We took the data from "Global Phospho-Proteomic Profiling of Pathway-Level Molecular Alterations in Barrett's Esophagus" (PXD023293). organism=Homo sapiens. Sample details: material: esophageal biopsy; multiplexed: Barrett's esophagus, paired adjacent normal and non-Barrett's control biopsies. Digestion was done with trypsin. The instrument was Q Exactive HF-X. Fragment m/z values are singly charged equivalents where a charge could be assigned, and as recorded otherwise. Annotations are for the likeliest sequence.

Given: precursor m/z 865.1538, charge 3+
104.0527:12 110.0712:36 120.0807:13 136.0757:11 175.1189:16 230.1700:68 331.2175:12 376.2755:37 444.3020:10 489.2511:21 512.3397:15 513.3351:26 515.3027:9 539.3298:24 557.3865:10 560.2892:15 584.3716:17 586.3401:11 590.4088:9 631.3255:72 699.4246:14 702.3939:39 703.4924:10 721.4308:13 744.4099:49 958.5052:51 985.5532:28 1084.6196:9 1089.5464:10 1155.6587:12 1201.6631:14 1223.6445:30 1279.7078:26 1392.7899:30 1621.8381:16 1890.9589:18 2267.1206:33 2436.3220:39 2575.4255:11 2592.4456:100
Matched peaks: 376.2755 y1; 590.4088 y3; 703.4924 y4; 1279.7078 y9; 1392.7899 y10; 331.2175 b1; 444.3020 b2; 557.3865 b3; 1201.6631 b9; 1890.9589 b15; 230.1700 whole tag
Best hit: (tmt)-TILSNQTVDIPENVDITLK(tmt) and a sodium ion in place of a proton (+21.982 Da), position not fixed by the fragments (confidence 0.40); else anything else (confidence 0.60)
Observed mass: 2592.440 Da